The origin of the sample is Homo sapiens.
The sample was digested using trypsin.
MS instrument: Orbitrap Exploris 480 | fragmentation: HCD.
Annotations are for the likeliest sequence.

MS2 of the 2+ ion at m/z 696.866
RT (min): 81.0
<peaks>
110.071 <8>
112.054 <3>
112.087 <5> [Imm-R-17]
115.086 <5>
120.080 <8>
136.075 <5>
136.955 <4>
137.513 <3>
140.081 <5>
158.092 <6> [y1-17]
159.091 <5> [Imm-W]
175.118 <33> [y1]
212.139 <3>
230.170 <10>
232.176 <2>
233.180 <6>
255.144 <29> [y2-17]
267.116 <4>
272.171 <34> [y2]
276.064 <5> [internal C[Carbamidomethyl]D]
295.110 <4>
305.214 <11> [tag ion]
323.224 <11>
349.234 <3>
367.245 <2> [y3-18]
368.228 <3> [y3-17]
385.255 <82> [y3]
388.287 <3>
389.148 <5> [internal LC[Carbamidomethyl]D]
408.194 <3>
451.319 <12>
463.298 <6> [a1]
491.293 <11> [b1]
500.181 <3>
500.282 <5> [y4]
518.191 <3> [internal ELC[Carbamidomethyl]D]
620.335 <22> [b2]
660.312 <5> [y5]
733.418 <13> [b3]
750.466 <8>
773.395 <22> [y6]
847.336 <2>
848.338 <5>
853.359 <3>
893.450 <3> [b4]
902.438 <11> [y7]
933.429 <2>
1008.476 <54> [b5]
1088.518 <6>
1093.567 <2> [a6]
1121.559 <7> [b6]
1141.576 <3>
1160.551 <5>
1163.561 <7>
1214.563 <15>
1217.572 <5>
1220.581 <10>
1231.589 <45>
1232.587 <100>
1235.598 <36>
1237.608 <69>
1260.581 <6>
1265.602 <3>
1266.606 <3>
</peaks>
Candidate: [TMTpro]-WELC[Carbamidomethyl]DIPR
Estimated confidence: very high
PTMs: a TMTpro tag on the N-terminus and carbamidomethylation on C4 | Formula: C56[13C]7H98N14[15N]2O17S | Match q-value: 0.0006 | Protein match: Plasminogen (PLG, P00747) | Position in protein: 254-261 | Organism: Homo sapiens | Observed mass: 1391.717 Da